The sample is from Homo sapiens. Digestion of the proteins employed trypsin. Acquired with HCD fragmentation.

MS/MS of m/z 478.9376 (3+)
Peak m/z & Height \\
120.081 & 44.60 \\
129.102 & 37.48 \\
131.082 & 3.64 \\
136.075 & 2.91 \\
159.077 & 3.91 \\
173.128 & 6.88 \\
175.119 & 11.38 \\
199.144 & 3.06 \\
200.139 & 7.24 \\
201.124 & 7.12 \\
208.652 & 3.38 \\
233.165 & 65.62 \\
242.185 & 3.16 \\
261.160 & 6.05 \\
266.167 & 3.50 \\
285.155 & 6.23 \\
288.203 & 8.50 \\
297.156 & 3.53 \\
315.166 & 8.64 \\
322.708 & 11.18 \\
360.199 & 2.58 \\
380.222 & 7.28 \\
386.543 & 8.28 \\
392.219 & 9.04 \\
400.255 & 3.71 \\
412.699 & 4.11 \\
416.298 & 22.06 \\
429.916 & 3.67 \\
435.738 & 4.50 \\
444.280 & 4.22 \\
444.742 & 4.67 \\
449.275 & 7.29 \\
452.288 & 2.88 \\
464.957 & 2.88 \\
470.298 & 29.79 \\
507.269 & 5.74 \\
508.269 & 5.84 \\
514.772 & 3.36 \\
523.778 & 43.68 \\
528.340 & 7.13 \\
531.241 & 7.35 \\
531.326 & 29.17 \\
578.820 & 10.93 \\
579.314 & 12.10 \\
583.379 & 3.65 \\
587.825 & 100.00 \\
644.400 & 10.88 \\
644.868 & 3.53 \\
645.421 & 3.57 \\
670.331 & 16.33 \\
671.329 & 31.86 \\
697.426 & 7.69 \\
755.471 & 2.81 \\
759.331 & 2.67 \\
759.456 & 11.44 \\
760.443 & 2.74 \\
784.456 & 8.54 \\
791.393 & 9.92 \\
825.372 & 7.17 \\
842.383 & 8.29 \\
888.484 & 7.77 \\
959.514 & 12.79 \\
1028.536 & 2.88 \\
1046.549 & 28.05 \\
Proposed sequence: FIKSAEDLDKLR, 99%
Mods: none
Explained intensity: 67%
Cleavages seen: 11 of 11
Residues the ladder does not order: none
Marked peaks: y1 (175.119), y2 (288.203), y3 (416.298), y3^2+ (208.652), y4 (531.326), y4^2+ (266.167), y5^2+ (322.708), y6^2+ (380.222), y7 (888.484), y7^2+ (444.742), y8 (959.514), y9 (1046.549), y9^2+ (523.778), y10^2+ (587.825), y10^3+ (392.219), y11^3+ (429.916), b2 (261.160), b7 (791.393), y3-17^2+ (200.139), y7-18^2+ (435.738), y9-18 (1028.536), y9-18^2+ (514.772), y10-18^2+ (578.820), y10-17^2+ (579.314), a2 (233.165), int SA-28 (131.082), int SA (159.077), int IK (242.185), int IKSA (400.255), int LDKL (470.298), immonium F (120.081)